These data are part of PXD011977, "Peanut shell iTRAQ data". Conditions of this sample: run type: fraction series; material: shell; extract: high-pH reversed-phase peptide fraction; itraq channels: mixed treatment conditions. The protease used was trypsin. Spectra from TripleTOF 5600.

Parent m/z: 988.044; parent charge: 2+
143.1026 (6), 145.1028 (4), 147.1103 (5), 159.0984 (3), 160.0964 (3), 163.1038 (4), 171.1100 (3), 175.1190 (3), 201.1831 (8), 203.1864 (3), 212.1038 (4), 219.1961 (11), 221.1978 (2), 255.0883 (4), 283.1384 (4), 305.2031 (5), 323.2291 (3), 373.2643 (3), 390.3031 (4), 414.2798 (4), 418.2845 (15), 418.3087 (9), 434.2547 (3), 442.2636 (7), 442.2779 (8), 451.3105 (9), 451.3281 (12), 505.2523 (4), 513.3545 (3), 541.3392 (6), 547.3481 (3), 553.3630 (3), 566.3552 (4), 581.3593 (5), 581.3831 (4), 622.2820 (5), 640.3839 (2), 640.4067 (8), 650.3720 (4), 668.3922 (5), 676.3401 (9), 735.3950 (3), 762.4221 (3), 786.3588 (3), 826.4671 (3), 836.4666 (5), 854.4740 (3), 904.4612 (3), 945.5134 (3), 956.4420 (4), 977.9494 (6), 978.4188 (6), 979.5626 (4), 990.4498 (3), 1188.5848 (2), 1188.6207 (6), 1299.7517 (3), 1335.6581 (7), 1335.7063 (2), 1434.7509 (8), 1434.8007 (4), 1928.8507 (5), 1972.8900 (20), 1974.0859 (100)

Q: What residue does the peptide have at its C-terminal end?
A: Arginine (R).

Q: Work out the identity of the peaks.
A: 175.1190 -> y1 +R; 676.3401 -> y6; 904.4612 -> y8 +VE; 1188.6207 -> y11 +GQV; 1335.6581 -> y12 +F; 1434.7509 -> y13 +V; 442.2779 -> b1 +[+304.2054]-H; 541.3392 -> b2 +V; 640.4067 -> b3 +V; 1299.7517 -> b9; 650.3720 -> b9++; 735.3950 -> b11-H2O++; 414.2798 -> a1; 513.3545 -> a2

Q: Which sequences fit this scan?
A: [+304.2054]-HVVFGQVVEGMDVVR
Assignment confidence: 0.99

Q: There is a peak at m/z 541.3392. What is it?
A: The ion observed at m/z 541.3392 is b2. It represents the first 2 residues (HV), charge 1+.